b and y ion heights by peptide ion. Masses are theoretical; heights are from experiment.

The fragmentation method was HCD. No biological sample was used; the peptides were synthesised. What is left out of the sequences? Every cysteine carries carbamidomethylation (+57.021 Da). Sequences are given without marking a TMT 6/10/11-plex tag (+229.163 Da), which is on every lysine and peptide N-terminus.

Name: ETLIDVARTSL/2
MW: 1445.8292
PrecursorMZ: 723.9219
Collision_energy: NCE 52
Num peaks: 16
132.102 15 y1
219.134 21 y2
320.182 4 y3
359.213 99 b1
460.260 100 b2
476.283 7 y4
547.320 6 y5
573.345 77 b3
646.388 24 y6
686.429 17 b4
761.415 5 y7
801.456 78 b5
874.499 3 y8
900.524 4 b6
971.561 1 b7
1088.631 1 y10

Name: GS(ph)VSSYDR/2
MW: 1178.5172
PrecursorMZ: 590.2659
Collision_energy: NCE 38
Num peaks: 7
175.119 100 y1
287.192 10 b1
290.146 3 y2
454.190 4 b2
540.241 7 y4
627.273 6 y5
726.342 10 y6

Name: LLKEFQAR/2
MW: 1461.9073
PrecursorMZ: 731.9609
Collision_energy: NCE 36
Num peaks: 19
175.119 100 y1
246.156 19 y2
343.254 71 b1
374.215 12 y3
456.338 33 b2
471.823 27 b4 2+
504.295 9 y6 2+
521.283 83 y4
545.357 29 b5 2+
560.837 17 y7 2+
609.387 68 b6 2+
644.905 48 b7 2+
650.326 28 y5
813.596 28 b3
942.639 52 b4
1007.584 36 y6
1089.707 15 b5
1120.668 70 y7
1217.766 42 b6

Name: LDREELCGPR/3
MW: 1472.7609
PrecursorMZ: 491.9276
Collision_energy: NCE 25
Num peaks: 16
175.119 19 y1
245.116 6 y4 2+
272.172 8 y2
301.658 5 y5 2+
307.695 33 b3 2+
329.193 27 y3
372.216 17 b4 2+
436.737 54 b5 2+
458.281 53 b2
489.224 39 y4
508.751 100 y8 2+
573.295 30 b7 2+
601.805 65 b8 2+
602.308 73 y5
650.332 26 b9 2+
731.350 17 y6

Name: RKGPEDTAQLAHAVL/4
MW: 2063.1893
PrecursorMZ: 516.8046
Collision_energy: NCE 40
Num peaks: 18
132.102 2 y1
231.170 2 y2
342.887 2 b5 3+
381.229 21 b6 3+
414.912 5 b7 3+
438.591 13 b8 3+
439.266 3 y4
481.277 100 b9 3+
510.303 2 y5
513.827 2 b5 2+
518.972 29 b10 3+
542.651 12 b11 3+
571.340 14 b6 2+
621.864 5 b7 2+
657.383 25 b8 2+
721.412 92 b9 2+
777.954 22 b10 2+
813.472 8 b11 2+

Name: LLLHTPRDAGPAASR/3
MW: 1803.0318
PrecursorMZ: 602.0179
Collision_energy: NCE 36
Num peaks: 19
175.119 100 y1
343.254 43 b1
353.744 29 b4 2+
404.268 29 b5 2+
456.338 43 b2
499.262 29 y10 2+
558.299 29 y6
569.422 71 b3
588.359 43 b8 2+
618.316 14 y12 2+
629.337 57 y7
652.388 43 b10 2+
674.858 14 y13 2+
706.481 14 b4
731.400 43 y14 2+
736.433 43 b12 2+
744.363 29 y8
771.951 43 b13 2+
815.467 43 b14 2+

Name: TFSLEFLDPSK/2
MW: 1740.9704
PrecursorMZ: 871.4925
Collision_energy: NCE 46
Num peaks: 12
331.218 64 b1
376.276 46 y1
463.308 25 y2
478.286 43 b2
560.361 100 y3
565.318 70 b3
675.387 4 y4
678.402 25 b4
788.472 1 y5
807.445 42 b5
954.513 7 b6
1182.624 3 b8

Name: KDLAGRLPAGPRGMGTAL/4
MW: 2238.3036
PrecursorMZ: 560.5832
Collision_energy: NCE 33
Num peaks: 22
132.102 54 y1
203.139 26 y2
294.218 12 b1 2+
351.731 100 b2 2+
367.238 46 b6 3+
404.932 5 b7 3+
408.273 13 b3 2+
443.792 6 b4 2+
460.962 4 b9 3+
479.970 5 b10 3+
564.354 5 b12 3+
646.049 7 b15 3+
677.375 4 y14 2+
679.731 30 b16 3+
703.410 45 b17 3+
705.371 8 y7
712.893 11 y15 2+
769.435 39 y16 2+
826.949 7 y17 2+
859.445 4 y9
1027.535 11 y11
1140.619 3 y12